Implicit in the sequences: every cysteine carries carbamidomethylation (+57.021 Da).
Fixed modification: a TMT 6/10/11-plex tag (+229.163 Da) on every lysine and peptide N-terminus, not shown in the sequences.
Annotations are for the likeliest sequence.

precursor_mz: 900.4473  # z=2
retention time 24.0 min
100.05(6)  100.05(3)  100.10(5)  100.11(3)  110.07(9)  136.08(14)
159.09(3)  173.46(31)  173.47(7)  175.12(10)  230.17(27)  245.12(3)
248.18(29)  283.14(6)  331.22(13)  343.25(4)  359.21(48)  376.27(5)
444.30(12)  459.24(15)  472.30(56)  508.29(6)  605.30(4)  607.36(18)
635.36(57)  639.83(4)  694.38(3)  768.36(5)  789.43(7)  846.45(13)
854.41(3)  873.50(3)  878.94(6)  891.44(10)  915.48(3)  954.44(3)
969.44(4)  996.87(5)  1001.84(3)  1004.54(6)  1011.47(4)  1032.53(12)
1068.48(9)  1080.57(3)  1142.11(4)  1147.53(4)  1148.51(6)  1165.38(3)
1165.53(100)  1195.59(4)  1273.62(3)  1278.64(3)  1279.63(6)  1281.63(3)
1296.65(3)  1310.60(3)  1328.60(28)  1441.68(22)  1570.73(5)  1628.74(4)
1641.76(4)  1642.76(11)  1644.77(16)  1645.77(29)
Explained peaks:
136.08 → immonium Y
159.09 → immonium W
175.12 → y1
230.17 → tag ion
245.12 → y2-NH3
331.22 → a1
359.21 → b1
444.30 → a2
472.30 → b2
605.30 → y5
607.36 → a3
635.36 → b3
768.36 → y6
789.43 → b5
846.45 → b6
891.44 → p-H2O++
954.44 → y7
1004.54 → a7
1011.47 → y8
1032.53 → b7
1068.48 → y9
1147.53 → y10-H2O
1148.51 → y10-NH3
1165.53 → y10
1195.59 → b8
1278.64 → b9-H2O
1296.65 → b9
1328.60 → y11
1441.68 → y12
Proposed sequence: ELYPGGWYTNQSR 99%
PTMs: only the fixed ones | Elemental formula: C79[13C]4H119N20[15N]O24 | Monoisotopic mass: 1798.8841 Da | Precursor mass error: -2.3 ppm | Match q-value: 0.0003 | Protein: Amine oxidase (CTHT_0016800, G0S2D0) | Residues: 597-609 | Taxon: Chaetomium thermophilum | Measured neutral mass: 1798.880 Da | Order not shown by the fragments: N10-S12

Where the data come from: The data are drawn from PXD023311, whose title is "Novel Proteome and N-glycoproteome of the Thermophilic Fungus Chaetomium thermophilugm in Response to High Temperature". The analysed material came from Thermochaetoides thermophila. Sample conditions: strain: CGMCC 3.17990; material: mycelium; medium: CCM medium; time: 3 days growth; temperature: 30, 50 and 55 °C mixed in one TMT set; fraction: 12. The digesting enzyme was trypsin. The peptide ions were fragmented by HCD; the mass spectrometer was Q Exactive Plus.